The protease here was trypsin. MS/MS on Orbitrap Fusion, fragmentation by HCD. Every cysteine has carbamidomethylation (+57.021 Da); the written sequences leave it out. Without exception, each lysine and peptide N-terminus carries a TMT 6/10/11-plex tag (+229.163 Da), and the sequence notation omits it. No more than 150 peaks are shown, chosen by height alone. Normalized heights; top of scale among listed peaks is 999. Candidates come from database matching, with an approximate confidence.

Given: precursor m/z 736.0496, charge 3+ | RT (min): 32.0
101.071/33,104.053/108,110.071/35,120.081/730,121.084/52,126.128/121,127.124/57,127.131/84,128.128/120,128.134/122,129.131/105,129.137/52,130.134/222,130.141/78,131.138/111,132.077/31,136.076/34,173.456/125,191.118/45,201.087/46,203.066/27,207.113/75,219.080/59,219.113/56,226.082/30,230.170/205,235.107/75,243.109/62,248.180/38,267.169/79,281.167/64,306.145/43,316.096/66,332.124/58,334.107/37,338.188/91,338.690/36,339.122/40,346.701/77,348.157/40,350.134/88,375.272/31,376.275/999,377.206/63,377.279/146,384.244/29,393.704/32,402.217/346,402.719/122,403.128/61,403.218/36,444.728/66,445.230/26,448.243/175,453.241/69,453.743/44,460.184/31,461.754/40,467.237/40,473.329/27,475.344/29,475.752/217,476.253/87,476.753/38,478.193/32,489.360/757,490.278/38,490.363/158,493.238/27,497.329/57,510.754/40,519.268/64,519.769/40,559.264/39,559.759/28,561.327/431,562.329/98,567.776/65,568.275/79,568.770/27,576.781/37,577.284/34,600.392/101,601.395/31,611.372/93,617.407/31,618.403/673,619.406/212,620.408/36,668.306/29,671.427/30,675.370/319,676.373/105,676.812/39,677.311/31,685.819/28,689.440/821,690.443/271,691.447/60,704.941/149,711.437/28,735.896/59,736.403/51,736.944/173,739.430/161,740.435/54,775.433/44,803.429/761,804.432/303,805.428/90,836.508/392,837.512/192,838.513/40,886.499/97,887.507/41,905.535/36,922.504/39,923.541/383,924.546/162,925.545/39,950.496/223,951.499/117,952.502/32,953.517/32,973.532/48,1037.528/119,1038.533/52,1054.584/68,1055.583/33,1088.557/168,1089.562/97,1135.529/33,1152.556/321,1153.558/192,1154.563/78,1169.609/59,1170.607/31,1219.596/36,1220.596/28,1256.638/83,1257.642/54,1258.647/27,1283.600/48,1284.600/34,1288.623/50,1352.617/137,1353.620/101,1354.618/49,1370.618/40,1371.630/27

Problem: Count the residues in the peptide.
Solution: A total of 15 residues.

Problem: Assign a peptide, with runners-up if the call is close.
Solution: M(ox)ALNQFSDMSFAEIK 99%

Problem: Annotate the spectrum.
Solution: y_1 (376.275) | y_2 (489.360) | y_3 (618.403) | y_4 (689.440) | y_5 (836.508) | y_6 (923.541) | y_7 (1054.584) | y_8 (1169.609) | y_9 (1256.638) | b_1 (377.206) | b_2 (448.243) | b_3 (561.327) | b_4 (675.370) | b_5 (803.429) | b_6 (950.496) | b_7 (1037.528) | b_8 (1152.556) | b_9 (1283.600) | b_10 (1370.618) | y_3-H2O (600.392) | y_4-H2O (671.427) | y_6-H2O (905.535) | b_2-CH4SO (384.244) | b_3-CH4SO (497.329) | b_4-CH4SO (611.372) | b_5-CH4SO (739.430) | b_6-CH4SO (886.499) | b_7-CH4SO (973.532) | b_8-CH4SO (1088.557) | b_8-NH3 (1135.529) | b_9-CH4SO (1219.596) | b_10-H2O (1352.617) | a_5 (775.433) | a_6 (922.504) | internal-FA-CO (191.118) | internal-AE (201.087) | internal-SD (203.066) | internal-FS-CO (207.113) | internal-MS (219.080) | internal-FA (219.113) | internal-FS (235.107) | internal-NQ (243.109) | internal-SFA (306.145) | internal-SDM-H2O (316.096) | internal-FSD-H2O (332.124) | internal-SDM (334.107) | internal-FAE (348.157) | internal-FSD (350.134) | internal-QFSD (478.193) | immonium Q (101.071) | immonium M (104.053) | immonium F (120.081) | tag ion (230.170) | reporter ion (126.128) | reporter ion (127.124) | reporter ion (127.131) | reporter ion (128.128) | reporter ion (128.134) | reporter ion (129.131) | reporter ion (129.137) | reporter ion (130.134) | reporter ion (130.141) | reporter ion (131.138) | immonium F isotope (121.084) | y_1 isotope (377.279) | y_2 isotope (490.363) | b_3 isotope (562.329) | y_3-H2O isotope (601.395) | y_3 isotope (619.406) | y_3 2nd isotope (620.408) | b_4 isotope (676.373) | y_4 isotope (690.443) | y_4 2nd isotope (691.447) | b_5-CH4SO isotope (740.435) | b_5 isotope (804.432) | b_5 2nd isotope (805.428) | y_5 isotope (837.512) | y_5 2nd isotope (838.513) | b_6-CH4SO isotope (887.507) | y_6 isotope (924.546) | y_6 2nd isotope (925.545) | b_6 isotope (951.499) | b_6 2nd isotope (952.502) | b_7 isotope (1038.533) | y_7 isotope (1055.583) | b_8-CH4SO isotope (1089.562) | b_8 isotope (1153.558) | b_8 2nd isotope (1154.563) | y_8 isotope (1170.607) | b_9-CH4SO isotope (1220.596) | y_9 isotope (1257.642) | y_9 2nd isotope (1258.647) | b_9 isotope (1284.600) | b_10-H2O isotope (1353.620) | b_10-H2O 2nd isotope (1354.618) | b_10 isotope (1371.630)

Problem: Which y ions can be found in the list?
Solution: y1, y2, y3, y4, y5, y6, y7, y8 and y9.

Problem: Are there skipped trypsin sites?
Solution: It has none.